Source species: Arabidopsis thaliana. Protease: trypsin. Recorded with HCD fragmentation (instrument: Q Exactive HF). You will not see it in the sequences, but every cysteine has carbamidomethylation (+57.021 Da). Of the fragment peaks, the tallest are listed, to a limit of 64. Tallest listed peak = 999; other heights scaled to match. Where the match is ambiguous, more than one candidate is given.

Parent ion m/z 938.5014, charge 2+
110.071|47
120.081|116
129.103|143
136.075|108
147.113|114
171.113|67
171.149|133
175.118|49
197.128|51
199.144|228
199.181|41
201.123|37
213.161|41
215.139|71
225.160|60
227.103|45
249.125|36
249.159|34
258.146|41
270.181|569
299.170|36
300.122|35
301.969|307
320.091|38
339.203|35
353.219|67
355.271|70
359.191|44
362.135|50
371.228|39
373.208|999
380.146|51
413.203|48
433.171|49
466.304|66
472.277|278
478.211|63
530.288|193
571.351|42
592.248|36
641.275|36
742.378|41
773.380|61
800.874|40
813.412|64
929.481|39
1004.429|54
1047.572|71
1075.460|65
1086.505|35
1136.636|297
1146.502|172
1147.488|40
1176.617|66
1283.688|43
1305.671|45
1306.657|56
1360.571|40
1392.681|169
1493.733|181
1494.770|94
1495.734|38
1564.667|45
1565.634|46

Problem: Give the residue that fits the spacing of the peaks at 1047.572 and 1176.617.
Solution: The interval measures 129.045 and matches glutamate (E), residue mass 129.043.

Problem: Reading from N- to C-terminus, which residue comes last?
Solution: K, that is, lysine.

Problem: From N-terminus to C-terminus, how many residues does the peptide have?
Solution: Peptide length = 17 residues.

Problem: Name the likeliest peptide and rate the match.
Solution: LGVLTSEEFDTLVVPEK
How sure: 99%

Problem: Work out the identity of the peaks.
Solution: 147.113 is y1, 373.208 is y3, 472.277 is y4, 1047.572 is y9, 1176.617 is y10, 1392.681 is y12, 1493.733 is y13, 171.113 is b2, 270.181 is b3, 129.103 is y1-H2O, 258.146 is y2-H2O, 466.304 is b5-H2O, 171.149 is int. VV-CO, 197.128 is int. VP, 199.144 is int. VV, 213.161 is int. VL, 215.139 is int. LT, 227.103 is int. PE, 371.228 is int. GVLT, 120.081 is Imm-F

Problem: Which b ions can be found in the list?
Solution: b2 and b3.